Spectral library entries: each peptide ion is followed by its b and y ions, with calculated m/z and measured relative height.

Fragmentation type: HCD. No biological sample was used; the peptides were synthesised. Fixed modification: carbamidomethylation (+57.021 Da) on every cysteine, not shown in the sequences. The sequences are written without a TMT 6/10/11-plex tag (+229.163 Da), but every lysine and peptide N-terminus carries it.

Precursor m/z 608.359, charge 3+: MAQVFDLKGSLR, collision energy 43
175.1190 95 y1
288.2030 10 y2
361.2107 58 b1
375.2350 5 y3
395.2608 5 y5^2+
432.2565 68 y4
451.8029 100 y6^2+
509.3163 5 y7^2+
560.3064 76 b3
582.8505 6 y8^2+
632.3848 8 y9^2+
659.3748 28 b4
696.4097 9 b8^2+
724.9204 6 b9^2+
731.9326 13 y11^2+
768.4365 5 b10^2+
789.5144 3 y5
806.4432 6 b5
824.9785 7 b11^2+
902.5984 10 y6
921.4702 26 b6
1017.6254 5 y7
1034.5542 3 b7
1164.6938 8 y8
1263.7622 4 y9

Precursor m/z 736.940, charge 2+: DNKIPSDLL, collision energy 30
345.1971 8 b1
459.2401 1 b2
465.2946 26 b4^2+
513.8210 2 b5^2+
544.2977 9 y5
557.3370 5 b6^2+
614.8505 100 b7^2+
657.3818 3 y6
671.3926 26 b8^2+
816.4980 3 b3
929.5820 7 b4
1128.6826 3 y8

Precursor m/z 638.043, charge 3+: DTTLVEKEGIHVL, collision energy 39
132.1019 2 y1
231.1703 9 y2
345.1971 19 b1
368.2292 9 y3
446.2448 5 b2
547.2925 17 b3
623.3764 12 b7^2+
660.3766 21 b4
687.8976 23 b8^2+
716.4084 100 b9^2+
759.4450 45 b5
772.9504 32 b10^2+
841.4799 1 b11^2+
888.4876 5 b6

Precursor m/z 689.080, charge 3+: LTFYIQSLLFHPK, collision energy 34
237.1679 1 y2^2+
305.6974 14 y3^2+
343.2543 3 b1
376.2757 9 y1
379.2315 4 y4^2+
435.7736 3 y5^2+
444.3019 2 b2
473.3285 100 y2
492.3156 1 y6^2+
535.8316 1 y7^2+
591.3704 7 b3
610.3874 14 y3
754.4337 18 b4
757.4558 11 y4
796.9556 5 b11^2+
861.9927 1 y12^2+
867.5178 16 b5
870.5399 6 y5
995.5764 5 b6
1070.6560 2 y7
1082.6084 8 b7
1195.6924 5 b8
1308.7765 8 b9
1455.8448 5 b10

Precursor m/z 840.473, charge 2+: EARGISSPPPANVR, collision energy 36
175.1190 40 y1
274.1874 7 y2
359.2128 10 b1
388.2303 3 y3
430.2499 5 b2
465.7639 2 b7^2+
514.2903 7 b8^2+
556.3202 5 y5
562.8167 21 b9^2+
586.3510 14 b3
611.3431 5 b10^2+
625.8518 7 y12^2+
643.3725 2 b4
646.8616 12 b11^2+
653.3729 6 y6
661.3704 100 y13^2+
703.8831 32 b12^2+
750.4257 38 y7
753.4173 18 b13^2+
837.4577 9 y8
843.4886 5 b6
924.4897 13 y9
930.5206 20 b7
1037.5739 6 y10
1094.5953 32 y11
1292.7161 3 b11
1321.7335 2 y13
1406.7589 8 b12
1505.8274 14 b13

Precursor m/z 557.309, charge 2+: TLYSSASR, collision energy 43
175.1190 100 y1
262.1510 6 y2
331.2179 44 b1
333.1881 6 y3
420.2201 8 y4
444.3019 35 b2
507.2521 11 y5
607.3653 19 b3
670.3155 14 y6
694.3973 17 b4
781.4293 23 b5
783.3995 16 y7
852.4664 8 b6